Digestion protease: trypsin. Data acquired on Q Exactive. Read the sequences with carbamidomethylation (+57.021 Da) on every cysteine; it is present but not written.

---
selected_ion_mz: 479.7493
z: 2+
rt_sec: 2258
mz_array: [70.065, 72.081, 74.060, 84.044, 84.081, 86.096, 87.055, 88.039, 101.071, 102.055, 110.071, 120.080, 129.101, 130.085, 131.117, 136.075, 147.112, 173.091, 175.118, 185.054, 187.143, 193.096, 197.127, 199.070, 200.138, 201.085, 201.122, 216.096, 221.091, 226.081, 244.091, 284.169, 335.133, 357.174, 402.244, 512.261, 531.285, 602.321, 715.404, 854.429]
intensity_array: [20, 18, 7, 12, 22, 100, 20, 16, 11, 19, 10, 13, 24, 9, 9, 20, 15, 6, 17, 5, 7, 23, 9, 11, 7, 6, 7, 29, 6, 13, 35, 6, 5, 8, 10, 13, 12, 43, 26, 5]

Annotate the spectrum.
84.044 immonium E-H2O, 86.096 immonium L/I, 87.055 a1, 102.055 immonium E, 173.091 int AE-CO, 175.118 y1, 201.085 int AE, 216.096 a2, 226.081 b2-H2O, 244.091 b2, 357.174 b3, 402.244 y3, 531.285 y4, 602.321 y5, 715.404 y6

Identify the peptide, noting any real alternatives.
NEIAELNR (0.99)

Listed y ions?
y1, y3, y4, y5 and y6.